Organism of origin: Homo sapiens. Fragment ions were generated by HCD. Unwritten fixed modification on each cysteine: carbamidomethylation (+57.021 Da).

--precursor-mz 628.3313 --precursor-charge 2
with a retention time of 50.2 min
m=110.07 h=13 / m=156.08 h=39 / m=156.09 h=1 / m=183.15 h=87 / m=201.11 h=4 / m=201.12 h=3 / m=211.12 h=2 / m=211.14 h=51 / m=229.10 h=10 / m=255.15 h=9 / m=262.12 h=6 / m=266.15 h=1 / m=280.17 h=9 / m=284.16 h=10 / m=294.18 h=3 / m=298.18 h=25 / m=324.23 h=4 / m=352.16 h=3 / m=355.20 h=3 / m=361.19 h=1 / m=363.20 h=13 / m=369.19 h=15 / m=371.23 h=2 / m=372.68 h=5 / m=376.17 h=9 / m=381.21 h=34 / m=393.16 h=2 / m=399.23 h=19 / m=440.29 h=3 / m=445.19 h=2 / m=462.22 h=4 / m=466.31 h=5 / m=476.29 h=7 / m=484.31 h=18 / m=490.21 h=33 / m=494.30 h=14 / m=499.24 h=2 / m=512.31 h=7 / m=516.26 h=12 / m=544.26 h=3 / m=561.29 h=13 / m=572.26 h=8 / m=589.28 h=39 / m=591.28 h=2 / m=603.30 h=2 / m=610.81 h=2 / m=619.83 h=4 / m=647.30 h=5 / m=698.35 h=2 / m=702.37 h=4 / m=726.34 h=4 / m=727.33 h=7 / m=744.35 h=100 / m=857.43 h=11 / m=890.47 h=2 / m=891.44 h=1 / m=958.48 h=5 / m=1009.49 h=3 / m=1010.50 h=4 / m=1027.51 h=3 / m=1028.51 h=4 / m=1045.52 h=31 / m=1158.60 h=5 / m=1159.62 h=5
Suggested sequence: PLSTLPMFNVH
How sure: confident
Elemental formula: C58H90N14O15S
Theoretical neutral mass: 1254.6431 Da
Share of listed intensity explained: 84%
Bond coverage: 10 of 10
Source protein: Alpha-sarcoglycan (SGCA, Q16586)
Residues: 356-366
Taxon: Homo sapiens
Ion assignments:
y1 +H	156.08
y2 +V	255.15
y3 +N	369.19
y4 +F	516.26
y5 +M	647.30
y6 +P	744.35
y6++	372.68
y7 +L	857.43
y8 +T	958.48
y9 +S	1045.52
y10 +L	1158.60
b2 +PL	211.14
b3 +S	298.18
b4 +T	399.23
b5 +L	512.31
y3-NH3	352.16
y6-NH3	727.33
y9-H2O	1027.51
b3-H2O	280.17
b4-H2O	381.21
b5-H2O	494.30
a2	183.15
a4	371.23
a5	484.31
int. PM-CO	201.11
int. LS	201.12
int. PM	229.10
int. FN	262.12
int. FNV	361.19
int. PMF	376.17
int. MFN	393.16
int. PMFN	490.21
int. PMFNV	589.28
immonium H	110.07